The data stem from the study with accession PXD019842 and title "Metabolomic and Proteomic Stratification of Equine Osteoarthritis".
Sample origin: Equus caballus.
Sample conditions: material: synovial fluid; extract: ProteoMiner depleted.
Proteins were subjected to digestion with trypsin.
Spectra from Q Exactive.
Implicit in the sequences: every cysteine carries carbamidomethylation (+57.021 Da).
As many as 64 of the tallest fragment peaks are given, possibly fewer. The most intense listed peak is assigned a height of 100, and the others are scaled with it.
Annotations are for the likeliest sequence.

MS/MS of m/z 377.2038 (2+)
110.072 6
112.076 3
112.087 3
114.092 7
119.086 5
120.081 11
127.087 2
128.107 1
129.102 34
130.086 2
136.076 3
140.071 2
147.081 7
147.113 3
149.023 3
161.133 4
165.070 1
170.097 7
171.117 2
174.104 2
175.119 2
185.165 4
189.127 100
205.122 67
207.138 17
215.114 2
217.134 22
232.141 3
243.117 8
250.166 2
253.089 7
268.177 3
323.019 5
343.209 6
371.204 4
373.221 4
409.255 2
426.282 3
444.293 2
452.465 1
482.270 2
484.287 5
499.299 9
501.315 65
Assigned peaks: y1+ +R at 175.119, y2+ +G at 232.141, y4+ +LV at 444.293, y5+ +G at 501.315, y2-NH3+ at 215.114, y4-H2O+ at 426.282, y5-NH3+ at 484.287, H immonium at 110.072, R-NH3 immonium at 112.087
Best candidate: DHGLVGR
Certainty: 0.55
Next best: DHGVLGR (confidence 0.45)
Neutral mass: 752.393 Da